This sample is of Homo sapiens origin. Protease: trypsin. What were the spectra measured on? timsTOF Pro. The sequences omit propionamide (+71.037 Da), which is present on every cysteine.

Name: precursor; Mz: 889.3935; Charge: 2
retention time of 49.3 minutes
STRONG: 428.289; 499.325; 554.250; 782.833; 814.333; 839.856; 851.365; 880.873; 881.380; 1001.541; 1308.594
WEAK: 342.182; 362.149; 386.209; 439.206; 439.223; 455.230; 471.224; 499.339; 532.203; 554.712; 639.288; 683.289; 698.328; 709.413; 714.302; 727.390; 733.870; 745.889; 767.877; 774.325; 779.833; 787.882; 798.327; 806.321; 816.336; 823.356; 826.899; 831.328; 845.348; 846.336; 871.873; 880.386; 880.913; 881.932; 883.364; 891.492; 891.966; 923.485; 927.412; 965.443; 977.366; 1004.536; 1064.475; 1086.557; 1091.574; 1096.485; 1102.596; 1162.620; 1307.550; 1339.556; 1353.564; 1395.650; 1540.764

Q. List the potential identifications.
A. VNQENEHLMEDYEK 99%

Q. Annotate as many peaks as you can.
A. y3 (439.22); y4 (554.25); y5 (683.29); y6 (814.33); y7 (927.41); y8 (1064.48); y10 (1307.55); y12^2 (782.83); y13^2 (839.86); b3 (342.18); b4 (471.22); b6 (714.30); b7 (851.37); b11 (1339.56); b13^2 (816.34); y12-NH3^2 (774.33); y13-NH3^2 (831.33); parent-H2O^2 (880.39); parent-NH3^2 (880.87); parent-NH3^2+i (881.38)